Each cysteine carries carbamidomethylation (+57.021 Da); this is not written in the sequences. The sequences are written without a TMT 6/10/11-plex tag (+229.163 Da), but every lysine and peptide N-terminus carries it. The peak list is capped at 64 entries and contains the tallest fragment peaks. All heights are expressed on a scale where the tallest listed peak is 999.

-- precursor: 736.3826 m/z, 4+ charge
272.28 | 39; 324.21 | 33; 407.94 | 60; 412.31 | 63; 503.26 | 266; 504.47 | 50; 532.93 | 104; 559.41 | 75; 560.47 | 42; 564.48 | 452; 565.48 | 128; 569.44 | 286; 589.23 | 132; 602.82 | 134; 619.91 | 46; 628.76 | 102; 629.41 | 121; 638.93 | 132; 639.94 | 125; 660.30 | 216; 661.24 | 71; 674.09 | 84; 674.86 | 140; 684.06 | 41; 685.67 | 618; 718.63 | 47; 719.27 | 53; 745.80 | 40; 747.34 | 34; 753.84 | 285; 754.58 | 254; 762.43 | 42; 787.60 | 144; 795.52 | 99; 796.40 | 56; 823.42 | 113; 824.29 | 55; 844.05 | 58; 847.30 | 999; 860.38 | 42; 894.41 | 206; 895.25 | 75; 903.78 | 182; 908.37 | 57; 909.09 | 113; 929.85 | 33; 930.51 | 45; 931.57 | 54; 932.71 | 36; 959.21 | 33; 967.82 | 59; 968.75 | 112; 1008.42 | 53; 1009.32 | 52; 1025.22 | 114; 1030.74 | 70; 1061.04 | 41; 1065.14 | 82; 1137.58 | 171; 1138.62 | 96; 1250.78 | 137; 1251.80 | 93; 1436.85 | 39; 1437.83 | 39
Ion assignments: 272.28 -> y2 | 407.94 -> y6^2 | 564.48 -> y9^2 | 628.76 -> y10^2 | 685.67 -> y11^2 | 753.84 -> y12^2 | 847.30 -> y13^2 | 903.78 -> y14^2 | 602.82 -> y14^3 | 1025.22 -> y16^2 | 660.30 -> b4 | 823.42 -> b5 | 894.41 -> b6 | 1008.42 -> b7 | 1137.58 -> b8 | 569.44 -> b8^2 | 1250.78 -> b9 | 1436.85 -> b10 | 787.60 -> b11^2 | 844.05 -> b12^2 | 908.37 -> b13^2 | 1065.14 -> b16^2 | 795.52 -> a5 | 503.26 -> a3 or y12^3 | 661.24 -> b4+i | 824.29 -> b5+i | 895.25 -> b6+i | 1138.62 -> b8+i | 1251.80 -> b9+i | 1437.83 -> b10+i
Peptide: SITEYANEIWHLEPSECILRPR
Chance of being right: 99%
Molecular formula: C128[13C]4H205N34[15N]O39S | Theoretical neutral mass: 2941.4959 Da | Precursor error: +1.8 ppm | Bond coverage: 12 of 21 | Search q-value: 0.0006 | Taxon: Paratrimastix pyriformis | Neutral mass: 2941.501 Da

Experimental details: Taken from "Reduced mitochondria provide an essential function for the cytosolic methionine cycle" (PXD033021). Source species: Paratrimastix pyriformis. Sample conditions: material: cells; tmt channels: differential centrifugation subcellular fractions (LOPIT). Protease for the digest: trypsin. Fragmentation was carried out by CID, with Orbitrap Fusion as the instrument. The fragment scans are low resolution (about ±0.5 m/z).